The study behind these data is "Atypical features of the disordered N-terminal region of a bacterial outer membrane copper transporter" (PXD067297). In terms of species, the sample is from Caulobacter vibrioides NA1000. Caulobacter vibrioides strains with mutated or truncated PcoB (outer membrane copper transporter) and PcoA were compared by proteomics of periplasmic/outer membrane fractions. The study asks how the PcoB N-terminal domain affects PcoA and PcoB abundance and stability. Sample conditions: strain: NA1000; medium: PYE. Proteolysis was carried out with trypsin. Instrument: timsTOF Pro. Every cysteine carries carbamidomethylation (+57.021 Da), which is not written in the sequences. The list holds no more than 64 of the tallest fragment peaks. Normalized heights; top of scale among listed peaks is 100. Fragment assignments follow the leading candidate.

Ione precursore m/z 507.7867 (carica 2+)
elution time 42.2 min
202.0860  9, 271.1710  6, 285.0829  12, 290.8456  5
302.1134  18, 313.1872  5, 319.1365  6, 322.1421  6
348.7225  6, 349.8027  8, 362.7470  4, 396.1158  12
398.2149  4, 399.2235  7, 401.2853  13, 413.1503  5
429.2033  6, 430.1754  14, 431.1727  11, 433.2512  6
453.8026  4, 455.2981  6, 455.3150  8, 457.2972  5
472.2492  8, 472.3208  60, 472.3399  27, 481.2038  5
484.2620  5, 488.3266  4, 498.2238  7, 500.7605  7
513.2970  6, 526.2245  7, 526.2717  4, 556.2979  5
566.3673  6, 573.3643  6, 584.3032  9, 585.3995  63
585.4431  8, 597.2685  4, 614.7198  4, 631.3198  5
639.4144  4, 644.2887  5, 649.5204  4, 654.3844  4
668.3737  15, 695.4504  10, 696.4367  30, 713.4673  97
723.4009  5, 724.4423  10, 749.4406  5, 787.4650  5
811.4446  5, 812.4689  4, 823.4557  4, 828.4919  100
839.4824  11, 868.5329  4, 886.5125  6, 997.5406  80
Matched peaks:
401.2853  y3 +LLR
472.3208  y4 +A
585.3995  y5 +L
713.4673  y6 +Q
828.4919  y7 +D
302.1134  b2 +WD
430.1754  b3 +Q
455.2981  y4-NH3
696.4367  y6-NH3
348.7225  y6-NH3++
413.1503  b3-NH3
526.2245  b4-NH3
597.2685  b5-NH3
313.1872  int(QLA)
Match: WDQLALLR
How sure: 99%
Chemical formula: C47H75N13O12
Share of listed intensity explained: 51%
Organism: Caulobacter vibrioides
Measured neutral mass: 1013.559 Da
Order not shown by the fragments: L6-R8